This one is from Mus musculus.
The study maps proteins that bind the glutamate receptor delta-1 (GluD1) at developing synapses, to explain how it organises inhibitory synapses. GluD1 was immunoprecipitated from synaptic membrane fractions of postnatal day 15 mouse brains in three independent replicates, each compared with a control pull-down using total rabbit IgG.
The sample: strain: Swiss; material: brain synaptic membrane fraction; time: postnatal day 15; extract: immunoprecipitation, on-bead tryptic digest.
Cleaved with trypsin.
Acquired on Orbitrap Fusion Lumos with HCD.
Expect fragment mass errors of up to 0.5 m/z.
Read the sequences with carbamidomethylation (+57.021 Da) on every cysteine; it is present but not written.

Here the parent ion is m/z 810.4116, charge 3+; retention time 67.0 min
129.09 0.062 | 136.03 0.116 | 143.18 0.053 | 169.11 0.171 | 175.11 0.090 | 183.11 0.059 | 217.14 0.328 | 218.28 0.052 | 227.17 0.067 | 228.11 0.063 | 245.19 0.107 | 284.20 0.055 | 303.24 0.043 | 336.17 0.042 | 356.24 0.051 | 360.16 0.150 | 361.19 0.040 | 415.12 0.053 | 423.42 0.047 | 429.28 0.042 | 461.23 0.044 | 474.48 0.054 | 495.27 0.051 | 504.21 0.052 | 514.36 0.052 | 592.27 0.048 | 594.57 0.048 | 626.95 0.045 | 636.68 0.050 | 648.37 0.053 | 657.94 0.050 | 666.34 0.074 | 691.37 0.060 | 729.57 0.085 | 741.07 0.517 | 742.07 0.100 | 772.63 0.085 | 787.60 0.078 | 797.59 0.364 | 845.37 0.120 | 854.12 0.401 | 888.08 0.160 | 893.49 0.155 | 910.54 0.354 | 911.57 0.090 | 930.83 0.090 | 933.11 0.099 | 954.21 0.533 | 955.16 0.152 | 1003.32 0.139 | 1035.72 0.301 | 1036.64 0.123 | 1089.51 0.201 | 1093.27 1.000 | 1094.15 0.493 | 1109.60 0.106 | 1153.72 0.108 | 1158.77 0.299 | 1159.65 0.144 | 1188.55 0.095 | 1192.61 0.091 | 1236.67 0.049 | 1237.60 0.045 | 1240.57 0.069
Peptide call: IMDYSLLLGVHNIDQQERER
Estimated probability: 0.99
Error: -1.6 ppm
Protein match: Phosphatidylinositol 4-phosphate 5-kinase type-1 gamma (Pip5k1c, O70161)
Species: Mus musculus
Order not shown by the fragments: G9-H11, N12-D14, Q15-E19
Peak assignments:
1093.27 → y18(2+)
954.21 → y16(2+)
741.07 → y12(2+)
854.12 → y14(2+)
797.59 → y13(2+)
910.54 → y15(2+)
217.14 → a2
1035.72 → y17(2+)
1158.77 → y19(2+)
360.16 → b3
845.37 → y6
136.03 → imm Y
245.19 → b2
175.11 → y1
227.17 → b2-18
495.27 → a4
592.27 → b5-18
594.57 → y9(2+)
423.42 → y6(2+)
361.19 → b3+i